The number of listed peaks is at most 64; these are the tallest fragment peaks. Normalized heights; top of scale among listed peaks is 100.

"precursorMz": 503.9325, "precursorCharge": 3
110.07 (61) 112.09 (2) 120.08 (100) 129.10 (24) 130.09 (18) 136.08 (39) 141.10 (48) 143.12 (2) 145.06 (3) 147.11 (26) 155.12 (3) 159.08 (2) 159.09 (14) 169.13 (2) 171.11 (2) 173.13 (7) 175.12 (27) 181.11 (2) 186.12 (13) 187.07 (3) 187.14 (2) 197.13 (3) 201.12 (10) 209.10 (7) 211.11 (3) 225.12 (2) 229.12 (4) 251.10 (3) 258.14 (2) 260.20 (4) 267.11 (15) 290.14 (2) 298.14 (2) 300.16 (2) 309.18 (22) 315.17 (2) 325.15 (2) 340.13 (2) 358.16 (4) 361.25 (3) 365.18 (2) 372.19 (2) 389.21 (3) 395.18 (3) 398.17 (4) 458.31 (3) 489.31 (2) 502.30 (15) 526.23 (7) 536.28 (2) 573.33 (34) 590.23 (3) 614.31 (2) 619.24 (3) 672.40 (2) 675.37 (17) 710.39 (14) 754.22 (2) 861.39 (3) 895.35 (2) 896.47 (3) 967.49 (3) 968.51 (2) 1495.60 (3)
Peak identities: y1 (175.12), y2 (290.14), y3 (389.21), y4 (502.30), y5 (573.33), y6 (710.39), y7 (896.47), b1 (186.12), b2 (315.17), b5 (614.31), y3-NH3 (372.19), b2-NH3 (298.14), internal-VEA (300.16), internal-EVE (358.16), internal-AWH (395.18), immonium H (110.07), immonium R-NH3 (112.09), immonium W (159.09)
Assignment: [Carbamidomethyl]-KEVEAWHALVDR
Match probability: 40%
Not ruled out: K[Carbamidomethyl]EVEAWHALVDR 30%; KE[Carbamidomethyl]VEAWHALVDR 20%
The doubt is over which residue is modified.
Protein match: Small ribosomal subunit protein bS6 (rpsF, P56013)
Location: 97-108
Observed mass: 1508.776 Da

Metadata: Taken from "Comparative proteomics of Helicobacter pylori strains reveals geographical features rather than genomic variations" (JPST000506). Sample conditions: organism: Helicobacter pylori. Proteolytic enzyme: trypsin.